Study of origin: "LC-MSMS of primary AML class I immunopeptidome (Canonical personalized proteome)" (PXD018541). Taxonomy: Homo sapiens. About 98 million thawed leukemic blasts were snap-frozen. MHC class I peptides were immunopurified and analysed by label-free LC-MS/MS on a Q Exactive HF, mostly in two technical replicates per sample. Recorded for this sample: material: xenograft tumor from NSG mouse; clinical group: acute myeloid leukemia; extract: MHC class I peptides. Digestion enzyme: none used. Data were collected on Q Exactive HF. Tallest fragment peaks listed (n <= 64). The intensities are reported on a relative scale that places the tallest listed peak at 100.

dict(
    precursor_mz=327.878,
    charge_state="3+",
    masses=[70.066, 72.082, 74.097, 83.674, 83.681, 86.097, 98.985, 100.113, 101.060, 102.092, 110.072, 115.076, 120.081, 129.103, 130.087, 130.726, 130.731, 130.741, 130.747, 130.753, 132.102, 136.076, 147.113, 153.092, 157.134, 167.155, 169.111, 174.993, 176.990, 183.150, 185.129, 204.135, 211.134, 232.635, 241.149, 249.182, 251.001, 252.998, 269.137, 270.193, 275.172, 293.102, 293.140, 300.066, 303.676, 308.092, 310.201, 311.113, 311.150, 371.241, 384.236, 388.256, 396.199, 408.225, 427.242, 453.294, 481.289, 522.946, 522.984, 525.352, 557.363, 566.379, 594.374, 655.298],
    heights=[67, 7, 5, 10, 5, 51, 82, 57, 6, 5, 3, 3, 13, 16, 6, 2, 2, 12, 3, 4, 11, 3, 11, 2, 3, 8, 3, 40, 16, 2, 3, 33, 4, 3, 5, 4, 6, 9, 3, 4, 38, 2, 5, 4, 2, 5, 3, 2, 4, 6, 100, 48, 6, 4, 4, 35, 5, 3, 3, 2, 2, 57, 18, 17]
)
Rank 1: LRNPLIAGK
Certainty: 99%
Could also be: -
Chemical formula: C44H80N14O11
Calculated monoisotopic mass: 980.6131 Da
Share of listed intensity explained: 55%
Bond coverage: 7 of 8
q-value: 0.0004
Source protein: Small nuclear ribonucleoprotein Sm D2 (SNRPD2, P62316)
Neutral mass: 980.612 Da
Residues the ladder does not order: L1-R2
Identified fragments: [(70.066, "immonium P"), (86.097, "immonium L/I"), (129.103, "y1-18"), (130.087, "y1-17"), (147.113, "y1"), (157.134, "int(IA-28)"), (185.129, "int(IA)"), (204.135, "y2"), (232.635, "b4-17^2+"), (241.149, "b4^2+"), (270.193, "b2"), (275.172, "y3"), (384.236, "b3"), (388.256, "y4"), (453.294, "a4"), (481.289, "b4"), (566.379, "a5"), (594.374, "b5")]